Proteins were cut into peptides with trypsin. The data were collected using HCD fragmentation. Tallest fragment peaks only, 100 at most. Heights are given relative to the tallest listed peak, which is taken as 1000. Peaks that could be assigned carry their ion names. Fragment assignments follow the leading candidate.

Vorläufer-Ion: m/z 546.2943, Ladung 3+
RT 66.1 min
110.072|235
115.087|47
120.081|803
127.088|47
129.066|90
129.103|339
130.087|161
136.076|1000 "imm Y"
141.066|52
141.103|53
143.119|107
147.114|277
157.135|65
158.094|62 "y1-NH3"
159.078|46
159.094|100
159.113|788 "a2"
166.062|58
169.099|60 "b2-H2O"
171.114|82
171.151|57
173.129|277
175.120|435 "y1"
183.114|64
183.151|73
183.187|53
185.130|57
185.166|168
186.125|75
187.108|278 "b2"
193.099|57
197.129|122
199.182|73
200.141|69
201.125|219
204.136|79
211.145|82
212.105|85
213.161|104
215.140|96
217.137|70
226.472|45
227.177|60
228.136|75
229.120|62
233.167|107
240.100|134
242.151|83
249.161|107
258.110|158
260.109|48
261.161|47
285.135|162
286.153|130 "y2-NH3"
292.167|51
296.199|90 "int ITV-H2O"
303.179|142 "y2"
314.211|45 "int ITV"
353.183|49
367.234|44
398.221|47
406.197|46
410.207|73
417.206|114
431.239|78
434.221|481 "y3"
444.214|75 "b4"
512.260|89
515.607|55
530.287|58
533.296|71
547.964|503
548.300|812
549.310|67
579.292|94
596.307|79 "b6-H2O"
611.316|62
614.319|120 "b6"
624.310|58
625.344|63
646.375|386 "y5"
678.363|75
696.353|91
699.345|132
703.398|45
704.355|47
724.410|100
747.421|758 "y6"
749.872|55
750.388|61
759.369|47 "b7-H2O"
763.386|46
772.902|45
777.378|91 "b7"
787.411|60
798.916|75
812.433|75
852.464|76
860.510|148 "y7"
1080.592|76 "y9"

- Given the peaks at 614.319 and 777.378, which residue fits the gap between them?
  The interval measures 163.059 and matches tyrosine (Y), residue mass 163.063.

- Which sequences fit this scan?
  SVEQLGYITVLMQR [high, 99%]

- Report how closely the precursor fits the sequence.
  We calculate m/z 546.2958, so the error is -2.7 ppm.

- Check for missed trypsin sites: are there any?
  No, none.

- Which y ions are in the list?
  y1, y2, y3, y5, y6, y7 and y9.